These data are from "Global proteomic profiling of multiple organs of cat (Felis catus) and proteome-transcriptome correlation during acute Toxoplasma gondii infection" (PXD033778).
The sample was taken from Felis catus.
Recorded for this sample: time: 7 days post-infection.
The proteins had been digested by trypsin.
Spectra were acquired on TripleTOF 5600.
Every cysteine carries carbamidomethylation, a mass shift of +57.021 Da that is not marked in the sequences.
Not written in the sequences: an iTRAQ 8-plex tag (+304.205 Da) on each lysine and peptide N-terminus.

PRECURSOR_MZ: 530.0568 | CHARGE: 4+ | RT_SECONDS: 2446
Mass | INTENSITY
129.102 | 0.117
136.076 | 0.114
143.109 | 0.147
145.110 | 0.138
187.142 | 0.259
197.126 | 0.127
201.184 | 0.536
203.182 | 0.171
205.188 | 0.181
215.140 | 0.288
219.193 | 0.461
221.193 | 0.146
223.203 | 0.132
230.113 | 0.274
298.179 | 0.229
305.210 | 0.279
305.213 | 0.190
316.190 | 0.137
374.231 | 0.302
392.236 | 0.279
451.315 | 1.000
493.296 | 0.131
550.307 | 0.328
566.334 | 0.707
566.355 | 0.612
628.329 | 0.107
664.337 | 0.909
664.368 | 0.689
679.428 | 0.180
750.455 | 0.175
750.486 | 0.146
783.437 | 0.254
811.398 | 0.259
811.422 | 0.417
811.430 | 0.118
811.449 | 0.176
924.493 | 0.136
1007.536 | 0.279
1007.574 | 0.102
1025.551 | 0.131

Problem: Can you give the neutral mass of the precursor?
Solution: 2116.198 Da; that is (m/z − 1.00728) times 4.

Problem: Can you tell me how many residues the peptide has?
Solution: Length: 14 residues.

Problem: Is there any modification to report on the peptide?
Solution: No, nothing to report.

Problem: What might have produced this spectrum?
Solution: STGNFLTLTQAIDK
Conf.: very strong
Could also be: -

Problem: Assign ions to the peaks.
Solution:
- whole tag, 305.210
- y1, 451.315
- b2, 493.296
- b3, 550.307
- y2, 566.355
- b4, 664.368
- y3, 679.428
- y4, 750.455
- b5, 811.422
- b6, 924.493
- b7-18, 1007.536
- b7, 1025.551

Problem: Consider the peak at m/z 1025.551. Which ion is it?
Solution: m/z 1025.551 is due to b7, that is, the first 7 residues (STGNFLT), charge 1+.

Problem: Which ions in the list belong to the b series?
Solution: b2, b3, b4, b5, b6 and b7.